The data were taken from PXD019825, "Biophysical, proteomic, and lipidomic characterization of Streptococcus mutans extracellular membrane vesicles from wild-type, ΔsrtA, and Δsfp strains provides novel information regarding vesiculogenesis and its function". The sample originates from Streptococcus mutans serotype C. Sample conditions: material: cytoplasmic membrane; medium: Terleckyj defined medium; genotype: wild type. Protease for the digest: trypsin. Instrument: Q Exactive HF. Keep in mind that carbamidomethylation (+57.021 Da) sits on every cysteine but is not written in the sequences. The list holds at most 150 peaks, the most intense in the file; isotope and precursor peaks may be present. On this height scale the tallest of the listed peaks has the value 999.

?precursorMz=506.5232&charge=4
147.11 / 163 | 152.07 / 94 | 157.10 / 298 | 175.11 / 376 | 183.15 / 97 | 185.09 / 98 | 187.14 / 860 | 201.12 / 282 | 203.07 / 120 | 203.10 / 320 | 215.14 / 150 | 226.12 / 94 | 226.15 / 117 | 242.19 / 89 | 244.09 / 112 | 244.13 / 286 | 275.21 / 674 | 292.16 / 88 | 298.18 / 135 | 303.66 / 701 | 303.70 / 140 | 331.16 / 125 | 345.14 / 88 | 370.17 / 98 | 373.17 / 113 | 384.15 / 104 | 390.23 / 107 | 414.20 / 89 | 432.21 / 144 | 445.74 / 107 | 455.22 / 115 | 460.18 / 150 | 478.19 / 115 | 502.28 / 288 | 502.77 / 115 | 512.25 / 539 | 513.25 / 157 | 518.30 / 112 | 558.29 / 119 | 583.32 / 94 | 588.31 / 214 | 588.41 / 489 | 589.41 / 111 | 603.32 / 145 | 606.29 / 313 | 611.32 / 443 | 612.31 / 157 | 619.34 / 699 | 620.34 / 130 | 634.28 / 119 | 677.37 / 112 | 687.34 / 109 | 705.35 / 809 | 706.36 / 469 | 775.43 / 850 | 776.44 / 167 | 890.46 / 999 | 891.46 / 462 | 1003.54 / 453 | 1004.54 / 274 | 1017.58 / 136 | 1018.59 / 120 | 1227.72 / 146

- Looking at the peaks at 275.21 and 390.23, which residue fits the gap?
  The residue matching the gap of 115.02 is aspartate (D), residue mass 115.03.

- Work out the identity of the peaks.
  * 147.11 = y1
* 275.21 = y2
* 390.23 = y3
* 518.30 = y4
* 619.34 = y5
* 775.43 = y7
* 890.46 = y8
* 445.74 = y8^2
* 1003.54 = y9
* 502.28 = y9^2
* 603.32 = y11^2
* 558.29 = b6
* 705.35 = b7
* 687.34 = b7-H2O
* 157.10 = int. GV
* 175.11 = int. TT-CO
* 185.09 = int. TT-H2O
* 187.14 = int. IT-CO
* 201.12 = int. VT
* 203.10 = int. TT
* 215.14 = int. IT
* 244.09 = int. QD
* 244.13 = int. DK
* 345.14 = int. TQD
* 373.17 = int. DGVT
* 502.77 = y9^2 M+1
* 620.34 = y5 M+1
* 706.36 = b7 M+1
* 776.44 = y7 M+1
* 891.46 = y8 M+1
* 1004.54 = y9 M+1

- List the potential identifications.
  VKESGGFITTIDGVTQDKK
Chance of being right: 99%
Lower-ranked matches: -

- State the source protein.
  DUF4430 domain-containing protein (IGS65_004505, A0AAX1K5N0), residues 71 to 89.

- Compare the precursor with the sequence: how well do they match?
  The calculated m/z comes out at 506.5231, for an error of +0.2 ppm.

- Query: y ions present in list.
  y1, y2, y3, y4, y5, y7, y8, y9 and y11.

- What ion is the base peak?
  m/z 890.46 = y8; the last 8 residues (DGVTQDKK), charge 1+.